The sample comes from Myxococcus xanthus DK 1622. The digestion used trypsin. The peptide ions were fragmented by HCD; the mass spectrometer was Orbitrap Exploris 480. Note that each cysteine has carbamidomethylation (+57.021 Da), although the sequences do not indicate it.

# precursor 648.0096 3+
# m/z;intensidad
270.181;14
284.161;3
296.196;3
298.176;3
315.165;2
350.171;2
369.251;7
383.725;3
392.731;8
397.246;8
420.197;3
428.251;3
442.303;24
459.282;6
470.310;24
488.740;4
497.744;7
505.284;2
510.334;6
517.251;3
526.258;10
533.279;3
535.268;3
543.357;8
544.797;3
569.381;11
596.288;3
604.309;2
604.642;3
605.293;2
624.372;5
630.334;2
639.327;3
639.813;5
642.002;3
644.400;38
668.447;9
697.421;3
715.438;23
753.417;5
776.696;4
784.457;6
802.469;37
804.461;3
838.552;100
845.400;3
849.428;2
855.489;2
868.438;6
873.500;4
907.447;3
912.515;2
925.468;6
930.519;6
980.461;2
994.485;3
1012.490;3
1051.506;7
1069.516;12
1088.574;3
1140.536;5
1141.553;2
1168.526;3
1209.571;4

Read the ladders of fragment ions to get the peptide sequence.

Precursor neutral mass is 1941.007 Da (m/z 648.0096, charge state 3+).

y ions, from the C-terminus, starting at water plus a proton (19.018):
y 442.303: +423.285 = a gap, not read here
y 543.357: +101.054 = T
y 644.400: +101.043 = T
y 715.438: +71.038 = A
y 802.469: +87.031 = S
y 873.500: +71.031 = A
y 930.519: +57.019 = G
Remaining mass between the last y ion and MH+: 1011.50 = a gap, not read here

Reading from the N-terminal end, the b series starts at a proton (1.007):
b 298.176: +297.169 = a gap, not read here
b 397.246: +99.070 = V
b 510.334: +113.088 = L/I
b 624.372: +114.038 = N
b 753.417: +129.045 = E
b 868.438: +115.021 = D
b 925.468: +57.030 = G
b 1012.490: +87.022 = S
b 1069.516: +57.026 = G
b 1140.536: +71.020 = A

Putting the steps together: {297.169}VLNEDGSGASATT{423.285}. This is not a full sequence. Any L could be I.

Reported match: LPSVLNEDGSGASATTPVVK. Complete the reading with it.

Gap 297.169 -> LPS (297.169)
Gap 423.285 -> PVVK (423.285)
Whole peptide: calculated 1941.005 Da, measured 1941.007.

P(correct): 0.99
Fragment assignments:
mz,ion
442.303,y4
543.357,y5
644.400,y6
715.438,y7
802.469,y8
873.500,y9
930.519,y10
298.176,b3
397.246,b4
510.334,b5
624.372,b6
753.417,b7
868.438,b8
925.468,b9
1012.490,b10
1069.516,b11
1140.536,b12
697.421,y7-H2O
784.457,y8-H2O
392.731,y8-H2O^2
855.489,y9-H2O
428.251,y9-H2O^2
912.515,y10-H2O
907.447,b9-H2O
994.485,b10-H2O
1051.506,b11-H2O
1209.571,b13-H2O
270.181,a3
369.251,a4
642.002,prec-H2O^3
284.161,internal-PSV
296.196,internal-PVV